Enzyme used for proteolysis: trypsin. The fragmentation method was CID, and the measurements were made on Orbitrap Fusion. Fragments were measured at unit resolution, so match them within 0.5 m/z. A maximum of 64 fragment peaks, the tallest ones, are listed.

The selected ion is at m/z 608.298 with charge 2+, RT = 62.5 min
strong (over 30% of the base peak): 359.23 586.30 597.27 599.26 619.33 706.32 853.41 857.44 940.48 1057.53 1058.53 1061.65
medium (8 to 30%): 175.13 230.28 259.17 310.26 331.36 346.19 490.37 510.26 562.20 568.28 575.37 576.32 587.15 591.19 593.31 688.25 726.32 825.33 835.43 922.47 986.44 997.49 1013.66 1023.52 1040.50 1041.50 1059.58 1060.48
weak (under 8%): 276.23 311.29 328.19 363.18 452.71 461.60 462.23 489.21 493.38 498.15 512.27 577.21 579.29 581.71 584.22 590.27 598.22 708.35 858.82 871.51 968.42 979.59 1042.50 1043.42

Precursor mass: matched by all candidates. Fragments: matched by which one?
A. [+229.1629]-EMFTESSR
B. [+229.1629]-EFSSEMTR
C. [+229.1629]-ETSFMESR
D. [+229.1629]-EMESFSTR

The answer is D.

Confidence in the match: near certain
Fragment assignments:
y1	175.13
y2	276.23
y3	363.18
y4	510.26
y5	597.27
y6	726.32
y7	857.44
b1	359.23
b2	490.37
b3	619.33
b4	706.32
b5	853.41
b6	940.48
b7	1041.50
y2-NH3	259.17
y3-NH3	346.19
y4-NH3	493.38
y5-H2O	579.29
y6-H2O	708.35
b4-H2O	688.25
b5-H2O	835.43
b6-H2O	922.47
b7-H2O	1023.52
a1	331.36
a2	462.23
a3	591.19
parent-H2O++	599.26
y5 13C	598.22
b7 13C	1042.50